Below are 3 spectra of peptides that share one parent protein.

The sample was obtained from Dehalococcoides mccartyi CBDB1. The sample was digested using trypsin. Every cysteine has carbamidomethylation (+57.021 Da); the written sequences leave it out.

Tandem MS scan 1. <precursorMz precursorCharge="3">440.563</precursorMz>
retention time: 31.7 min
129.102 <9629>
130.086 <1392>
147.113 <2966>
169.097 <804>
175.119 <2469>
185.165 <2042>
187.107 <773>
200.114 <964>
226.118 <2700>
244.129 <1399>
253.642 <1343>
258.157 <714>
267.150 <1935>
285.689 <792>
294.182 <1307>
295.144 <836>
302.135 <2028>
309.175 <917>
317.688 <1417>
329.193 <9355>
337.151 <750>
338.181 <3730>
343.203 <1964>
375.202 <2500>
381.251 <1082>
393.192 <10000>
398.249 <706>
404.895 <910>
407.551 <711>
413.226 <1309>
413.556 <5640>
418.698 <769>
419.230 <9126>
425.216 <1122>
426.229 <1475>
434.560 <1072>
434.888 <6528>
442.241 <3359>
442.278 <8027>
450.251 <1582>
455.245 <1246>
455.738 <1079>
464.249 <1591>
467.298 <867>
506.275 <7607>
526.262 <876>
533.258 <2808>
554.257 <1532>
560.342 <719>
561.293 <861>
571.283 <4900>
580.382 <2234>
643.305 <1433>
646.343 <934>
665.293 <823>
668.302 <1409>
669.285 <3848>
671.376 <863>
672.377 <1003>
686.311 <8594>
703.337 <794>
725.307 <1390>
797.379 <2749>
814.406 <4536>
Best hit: [Carbamyl]-RLEEDKIAM[Oxidation]R
Certainty: 0.85
Next best: other, 0.15
Identified fragments:
129.102 <9629> "none"
130.086 <1392> "none"
147.113 <2966> "none"
169.097 <804> "none"
175.119 <2469> "y_1"
185.165 <2042> "none"
187.107 <773> "none"
200.114 <964> "b_1"
226.118 <2700> "none"
244.129 <1399> "internal DK"
253.642 <1343> "y_4^2+"
258.157 <714> "y_2-CH4SO"
267.150 <1935> "none"
285.689 <792> "y_5-CH4SO^2+"
294.182 <1307> "none"
295.144 <836> "none"
302.135 <2028> "none"
309.175 <917> "y_5-NH3^2+"
317.688 <1417> "y_5^2+"
329.193 <9355> "y_3-CH4SO"
337.151 <750> "none"
338.181 <3730> "none"
343.203 <1964> "y_6-CH4SO^2+"
375.202 <2500> "y_6^2+"
381.251 <1082> "none"
393.192 <10000> "y_3"
398.249 <706> "none"
404.895 <910> "none"
407.551 <711> "none"
413.226 <1309> "none"
413.556 <5640> "none"
418.698 <769> "none"
419.230 <9126> "prec-CH4SO^3+"
425.216 <1122> "b_3-NH3"
426.229 <1475> "none"
434.560 <1072> "prec-H2O^3+"
434.888 <6528> "prec-NH3^3+"
442.241 <3359> "b_3"
442.278 <8027> "y_4-CH4SO"
450.251 <1582> "none"
455.245 <1246> "b_7-H2O^2+"
455.738 <1079> "b_7-NH3^2+"
464.249 <1591> "b_7^2+"
467.298 <867> "none"
506.275 <7607> "y_4"
526.262 <876> "none"
533.258 <2808> "none"
554.257 <1532> "b_4-NH3"
560.342 <719> "none"
561.293 <861> "none"
571.283 <4900> "b_4"
580.382 <2234> "none"
643.305 <1433> "none"
646.343 <934> "none"
665.293 <823> "none"
668.302 <1409> "b_5-H2O"
669.285 <3848> "b_5-NH3"
671.376 <863> "none"
672.377 <1003> "none"
686.311 <8594> "b_5"
703.337 <794> "none"
725.307 <1390> "none"
797.379 <2749> "b_6-NH3"
814.406 <4536> "b_6"

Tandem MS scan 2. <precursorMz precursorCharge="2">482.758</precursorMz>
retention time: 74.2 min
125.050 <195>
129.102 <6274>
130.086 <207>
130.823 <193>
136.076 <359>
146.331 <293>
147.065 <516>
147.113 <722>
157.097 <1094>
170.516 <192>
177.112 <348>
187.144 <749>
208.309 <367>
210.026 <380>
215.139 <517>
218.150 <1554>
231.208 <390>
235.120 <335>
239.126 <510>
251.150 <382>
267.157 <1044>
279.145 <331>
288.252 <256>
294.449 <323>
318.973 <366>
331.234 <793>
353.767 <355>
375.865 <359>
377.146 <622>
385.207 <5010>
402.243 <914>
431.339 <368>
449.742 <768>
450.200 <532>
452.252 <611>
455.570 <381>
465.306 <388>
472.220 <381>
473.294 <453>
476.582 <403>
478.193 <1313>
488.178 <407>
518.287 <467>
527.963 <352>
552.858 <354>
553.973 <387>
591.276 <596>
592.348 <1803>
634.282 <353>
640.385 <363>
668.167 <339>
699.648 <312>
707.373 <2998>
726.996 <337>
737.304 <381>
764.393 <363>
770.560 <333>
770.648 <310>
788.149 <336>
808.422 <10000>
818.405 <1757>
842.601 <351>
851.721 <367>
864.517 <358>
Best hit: [Carbamyl]-ITDNFIAK
Certainty: 0.90
Identified fragments:
125.050 <195> "none"
129.102 <6274> "a_1"
130.086 <207> "y_1-NH3"
130.823 <193> "none"
136.076 <359> "none"
146.331 <293> "none"
147.065 <516> "none"
147.113 <722> "y_1"
157.097 <1094> "b_1"
170.516 <192> "none"
177.112 <348> "none"
187.144 <749> "none"
208.309 <367> "none"
210.026 <380> "none"
215.139 <517> "none"
218.150 <1554> "y_2"
231.208 <390> "none"
235.120 <335> "none"
239.126 <510> "none"
251.150 <382> "none"
267.157 <1044> "none"
279.145 <331> "none"
288.252 <256> "none"
294.449 <323> "none"
318.973 <366> "none"
331.234 <793> "y_3"
353.767 <355> "none"
375.865 <359> "none"
377.146 <622> "internal DNF"
385.207 <5010> "none"
402.243 <914> "none"
431.339 <368> "none"
449.742 <768> "none"
450.200 <532> "none"
452.252 <611> "none"
455.570 <381> "none"
465.306 <388> "none"
472.220 <381> "none"
473.294 <453> "none"
476.582 <403> "none"
478.193 <1313> "internal TDNF"
488.178 <407> "none"
518.287 <467> "none"
527.963 <352> "none"
552.858 <354> "none"
553.973 <387> "none"
591.276 <596> "none"
592.348 <1803> "y_5"
634.282 <353> "b_5"
640.385 <363> "none"
668.167 <339> "none"
699.648 <312> "none"
707.373 <2998> "y_6"
726.996 <337> "none"
737.304 <381> "none"
764.393 <363> "none"
770.560 <333> "none"
770.648 <310> "none"
788.149 <336> "none"
808.422 <10000> "y_7"
818.405 <1757> "b_7"
842.601 <351> "none"
851.721 <367> "none"
864.517 <358> "none"

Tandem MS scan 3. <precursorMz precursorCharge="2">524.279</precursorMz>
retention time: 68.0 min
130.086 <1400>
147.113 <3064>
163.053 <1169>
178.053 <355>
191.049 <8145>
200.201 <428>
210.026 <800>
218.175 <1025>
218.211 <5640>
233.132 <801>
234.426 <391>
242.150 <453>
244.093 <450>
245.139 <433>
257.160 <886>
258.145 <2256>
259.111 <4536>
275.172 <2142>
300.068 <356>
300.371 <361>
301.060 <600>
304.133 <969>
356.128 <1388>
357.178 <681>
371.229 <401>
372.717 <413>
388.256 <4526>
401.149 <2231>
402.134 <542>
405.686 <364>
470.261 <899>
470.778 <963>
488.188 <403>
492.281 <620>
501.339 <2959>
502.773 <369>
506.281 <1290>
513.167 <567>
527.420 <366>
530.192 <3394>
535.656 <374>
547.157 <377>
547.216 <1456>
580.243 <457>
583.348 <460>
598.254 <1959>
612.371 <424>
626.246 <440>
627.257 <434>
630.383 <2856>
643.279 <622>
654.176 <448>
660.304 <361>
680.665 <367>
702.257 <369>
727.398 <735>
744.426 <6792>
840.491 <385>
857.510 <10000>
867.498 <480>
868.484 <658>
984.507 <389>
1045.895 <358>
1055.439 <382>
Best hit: [Carbamyl]-M[Oxidation]INEILQK
Certainty: 0.90
Identified fragments:
130.086 <1400> "y_1-NH3"
147.113 <3064> "y_1"
163.053 <1169> "a_1"
178.053 <355> "none"
191.049 <8145> "b_1"
200.201 <428> "none"
210.026 <800> "none"
218.175 <1025> "none"
218.211 <5640> "none"
233.132 <801> "none"
234.426 <391> "none"
242.150 <453> "internal LQ"
244.093 <450> "internal NE"
245.139 <433> "none"
257.160 <886> "y_2-H2O"
258.145 <2256> "y_2-NH3"
259.111 <4536> "none"
275.172 <2142> "y_2"
300.068 <356> "none"
300.371 <361> "none"
301.060 <600> "none"
304.133 <969> "b_2"
356.128 <1388> "none"
357.178 <681> "internal INE"
371.229 <401> "y_3-NH3"
372.717 <413> "y_6^2+"
388.256 <4526> "y_3"
401.149 <2231> "b_3-NH3"
402.134 <542> "none"
405.686 <364> "none"
470.261 <899> "internal INEI"
470.778 <963> "none"
488.188 <403> "none"
492.281 <620> "prec-CH4SO^2+"
501.339 <2959> "y_4"
502.773 <369> "none"
506.281 <1290> "none"
513.167 <567> "none"
527.420 <366> "none"
530.192 <3394> "b_4-NH3"
535.656 <374> "none"
547.157 <377> "none"
547.216 <1456> "b_4"
580.243 <457> "none"
583.348 <460> "none"
598.254 <1959> "none"
612.371 <424> "y_5-H2O"
626.246 <440> "none"
627.257 <434> "none"
630.383 <2856> "y_5"
643.279 <622> "b_5-NH3"
654.176 <448> "none"
660.304 <361> "b_5"
680.665 <367> "none"
702.257 <369> "none"
727.398 <735> "y_6-NH3"
744.426 <6792> "y_6"
840.491 <385> "y_7-NH3"
857.510 <10000> "y_7"
867.498 <480> "none"
868.484 <658> "none"
984.507 <389> "none"
1045.895 <358> "none"
1055.439 <382> "none"

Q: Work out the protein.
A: Ribosome-recycling factor (frr, Q3ZZC4).

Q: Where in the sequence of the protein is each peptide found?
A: MINEILQK (1-8), RLEEDKIAMR (120-129), ITDNFIAK (163-170).

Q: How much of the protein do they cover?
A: They cover 14% of the protein, 26 of its 185 residues.